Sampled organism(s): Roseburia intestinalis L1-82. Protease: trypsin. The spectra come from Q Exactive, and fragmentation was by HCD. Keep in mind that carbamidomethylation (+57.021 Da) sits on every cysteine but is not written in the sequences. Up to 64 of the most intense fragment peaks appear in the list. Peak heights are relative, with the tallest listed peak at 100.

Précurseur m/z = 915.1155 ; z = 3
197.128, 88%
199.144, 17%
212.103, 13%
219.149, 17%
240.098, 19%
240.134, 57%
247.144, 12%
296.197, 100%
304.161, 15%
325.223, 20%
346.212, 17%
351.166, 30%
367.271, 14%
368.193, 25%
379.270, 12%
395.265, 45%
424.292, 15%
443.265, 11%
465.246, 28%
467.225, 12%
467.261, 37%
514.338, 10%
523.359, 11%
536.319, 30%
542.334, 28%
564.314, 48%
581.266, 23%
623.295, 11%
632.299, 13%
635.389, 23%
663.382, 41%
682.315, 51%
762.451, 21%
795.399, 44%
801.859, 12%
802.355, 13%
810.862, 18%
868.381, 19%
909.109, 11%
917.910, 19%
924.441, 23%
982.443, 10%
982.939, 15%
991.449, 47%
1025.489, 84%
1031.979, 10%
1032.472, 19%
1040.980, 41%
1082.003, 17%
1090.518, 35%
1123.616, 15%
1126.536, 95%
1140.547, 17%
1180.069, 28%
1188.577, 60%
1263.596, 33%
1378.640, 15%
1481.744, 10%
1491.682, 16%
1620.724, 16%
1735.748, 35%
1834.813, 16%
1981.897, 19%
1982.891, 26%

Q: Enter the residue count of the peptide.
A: Number of residues: 23.

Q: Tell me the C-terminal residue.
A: Arginine, R.

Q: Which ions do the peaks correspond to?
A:
  304.161 y_2 +ER
  467.225 y_3 +Y
  581.266 y_4 +N
  682.315 y_5 +T
  795.399 y_6 +I
  924.441 y_7 +E
  1025.489 y_8 +T
  1126.536 y_9 +T
  1263.596 y_10 +H
  632.299 y_10++
  1491.682 y_12 +NN
  1620.724 y_13 +E
  810.862 y_13++
  1735.748 y_14 +D
  868.381 y_14++
  1834.813 y_15 +V
  917.910 y_15++
  1981.897 y_16 +F
  991.449 y_16++
  1040.980 y_17++ +V
  1090.518 y_18++ +V
  1188.577 y_20++ +PV
  240.098 b_2 +[Gln->pyro-Glu]-QQ
  368.193 b_3 +K
  465.246 b_4 +P
  564.314 b_5 +V
  663.382 b_6 +V
  762.451 b_7 +V
  1123.616 b_10 +FVD
  623.295 y_10-H2O++
  801.859 y_13-H2O++
  802.355 y_13-NH3++
  982.443 y_16-H2O++
  982.939 y_16-NH3++
  1031.979 y_17-H2O++
  1032.472 y_17-NH3++
  1082.003 y_18-NH3++
  1180.069 y_20-NH3++
  351.166 b_3-NH3
  212.103 a_2
  536.319 a_5
  635.389 a_6
  909.109 prec-H2O+++
  197.128 internal PV
  199.144 internal VV
  219.149 internal VF-CO
  247.144 internal VF
  296.197 internal PVV
  325.223 internal KPV
  346.212 internal VVF
  395.265 internal PVVV
  424.292 internal KPVV
  542.334 internal PVVVF
  1982.891 y_16 isotope

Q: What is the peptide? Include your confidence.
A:
1) [Gln->pyro-Glu]-QQKPVVVFVDENNHTTEITNYER (99%)

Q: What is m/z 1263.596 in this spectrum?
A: m/z 1263.596 corresponds to y_10, i.e. the last 10 residues (HTTEITNYER), charge 1+.